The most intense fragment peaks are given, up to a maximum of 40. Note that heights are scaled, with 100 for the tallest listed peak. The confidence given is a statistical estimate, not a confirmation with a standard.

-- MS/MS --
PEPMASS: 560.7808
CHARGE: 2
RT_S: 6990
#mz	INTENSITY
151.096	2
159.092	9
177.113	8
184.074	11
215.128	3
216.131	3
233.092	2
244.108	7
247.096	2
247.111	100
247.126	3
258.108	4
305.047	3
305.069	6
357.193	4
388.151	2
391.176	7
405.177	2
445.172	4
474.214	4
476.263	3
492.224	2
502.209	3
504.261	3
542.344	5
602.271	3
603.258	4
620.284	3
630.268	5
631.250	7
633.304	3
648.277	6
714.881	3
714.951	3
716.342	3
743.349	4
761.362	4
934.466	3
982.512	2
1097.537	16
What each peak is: 247.111: y2; 258.108: b2; 405.177: b3; 648.277: b5; 761.362: b6; 388.151: b3-NH3; 445.172: b4-NH3; 630.268: b5-H2O; 631.250: b5-NH3; 743.349: b6-H2O; 620.284: a5; 244.108: GW internal; 357.193: GWI internal; 391.176: FGW internal; 504.261: FGWI internal; 159.092: Imm-W
Interpretation: QEFGWIIPM
Probability: 0.99
Molecular formula: C54H77N11O13S; Calculated monoisotopic mass: 1119.5423 Da; Mass error: +4.2 ppm; Matched intensity: 63%; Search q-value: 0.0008; Neutral mass: 1119.547 Da; Termini: one end was not made by the enzyme; Stretches of unproven order: Q1-E2, G4-W5, P8-M9

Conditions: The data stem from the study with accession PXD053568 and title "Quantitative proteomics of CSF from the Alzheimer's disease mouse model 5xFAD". organism=Mus musculus. 5 µL CSF digested with LysC/trypsin in ammonium bicarbonate with deoxycholate, reduced and alkylated, STAGE-tip C18 desalting; EASY-nLC 1000, 120 min gradient, Q Exactive HF, DDA and DIA; label-free quantification. Sample details: material: cerebrospinal fluid. Cleaved with trypsin. Spectra were recorded on Q Exactive HF using HCD fragmentation.